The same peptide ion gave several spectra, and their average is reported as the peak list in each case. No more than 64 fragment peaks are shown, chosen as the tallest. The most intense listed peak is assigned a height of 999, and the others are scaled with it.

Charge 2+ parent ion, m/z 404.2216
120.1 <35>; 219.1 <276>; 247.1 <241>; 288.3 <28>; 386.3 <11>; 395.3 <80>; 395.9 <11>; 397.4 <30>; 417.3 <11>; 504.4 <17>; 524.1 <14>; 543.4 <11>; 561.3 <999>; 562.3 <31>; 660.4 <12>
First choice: FVGSEIR (99%)
Chemical formula: C36H58N10O11 | Monoisotopic mass: 806.4287 Da | Intensity explained: 92% | Bonds covered: 3 of 6 | Order not shown by the fragments: F1-V2, G3-S4, I6-R7
Matched peaks:
ion	m/z
a2	219.1
b2	247.1
y2	288.3
prec-18(2+)	395.3
y3	417.3
y5	561.3
y5 isotope	562.3

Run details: The sample was obtained from Schizosaccharomyces pombe. The experiment used CID for fragmentation. Fragments were measured at unit resolution, so match them within 0.5 m/z.